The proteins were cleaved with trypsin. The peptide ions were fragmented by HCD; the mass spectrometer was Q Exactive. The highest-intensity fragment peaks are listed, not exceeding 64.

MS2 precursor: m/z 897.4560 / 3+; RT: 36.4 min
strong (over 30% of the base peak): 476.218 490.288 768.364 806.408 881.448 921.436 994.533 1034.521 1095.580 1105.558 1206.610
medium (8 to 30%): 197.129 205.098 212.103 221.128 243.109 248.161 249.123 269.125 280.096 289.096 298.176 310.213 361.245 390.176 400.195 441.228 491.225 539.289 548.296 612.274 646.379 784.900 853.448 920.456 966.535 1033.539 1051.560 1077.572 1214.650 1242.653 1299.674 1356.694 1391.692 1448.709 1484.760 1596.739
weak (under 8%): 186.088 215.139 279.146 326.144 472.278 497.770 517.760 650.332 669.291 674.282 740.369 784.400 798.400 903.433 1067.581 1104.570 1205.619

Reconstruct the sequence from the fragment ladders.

For the precursor at m/z 897.4560 in charge state 3+, the neutral mass is 2689.346 Da.

y ladder, starting at 19.018 for water plus a proton, read from the C-terminus:
y2 248.161: +229.143 = a gap, perhaps K + T
y3 361.245: +113.084 = L/I
y4 490.288: +129.043 = E
y 646.379: +156.091 = a gap, perhaps R, or G + V
y 806.408: +160.029 = C(+57.02)
y 921.436: +115.028 = maybe D
y 1034.521: +113.085 = L/I
y 1105.558: +71.037 = A
y 1206.610: +101.052 = T
y 1391.692: +185.082 = a gap, perhaps A + N, or G + Q
y 1448.709: +57.017 = G
End of the y ladder to MH+: 1241.64 = a gap, not read here

b ladder from the N-terminus, baseline proton = 1.007:
b 400.195: +399.188 = a gap, not read here
b 612.274: +212.079 = a gap, perhaps D + P
b 669.291: +57.017 = G
b 768.364: +99.073 = V
b 881.448: +113.084 = L/I
b 994.533: +113.085 = L/I
b 1095.580: +101.047 = T
b 1242.653: +147.073 = F
b 1299.674: +57.021 = G
b 1356.694: +57.020 = G
b 1484.760: +128.066 = Q

These singly charged ions give only part of the sequence: [399.188][212.079]GVLLTFGGQTAL[115.028]C(+57.02)[156.091]EL[229.143]. Mass does not tell L from I, so L stands for either.

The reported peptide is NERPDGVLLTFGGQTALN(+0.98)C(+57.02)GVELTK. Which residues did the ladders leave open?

399.188 = NER (calculated 399.187)
212.079 = PD (calculated 212.080)
115.028 = N(+0.98) (calculated 115.027)
156.091 = GV (calculated 156.090)
229.143 = TK (calculated 229.143)
Calculated mass 2689.338 Da; observed 2689.346 Da.

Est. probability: 99%
Assignments: 248.16 = y2, 361.25 = y3, 490.29 = y4, 646.38 = y6, 806.41 = y7, 921.44 = y8, 1034.52 = y9, 517.76 = y9²⁺, 1105.56 = y10, 1206.61 = y11, 1391.69 = y13, 1448.71 = y14, 400.20 = b3, 612.27 = b5, 669.29 = b6, 768.36 = b7, 881.45 = b8, 441.23 = b8²⁺, 994.53 = b9, 497.77 = b9²⁺, 1095.58 = b10, 548.30 = b10²⁺, 1242.65 = b11, 1299.67 = b12, 1356.69 = b13, 1484.76 = b14, 472.28 = y4-H2O, 903.43 = y8-H2O, 326.14 = b6-H2O²⁺, 1077.57 = b10-H2O, 539.29 = b10-H2O²⁺, 784.40 = b15-H2O²⁺, 740.37 = a7, 853.45 = a8, 966.54 = a9, 1067.58 = a10, 1214.65 = a11, 186.09 = internal-GQ, 197.13 = internal-LT-H2O, 205.10 = internal-FG, 215.14 = internal-LT, 221.13 = internal-TF-CO, 243.11 = internal-GGQ, 249.12 = internal-TF, 390.18 = internal-FGGQ, 784.90 = b15-H2O²⁺ isotope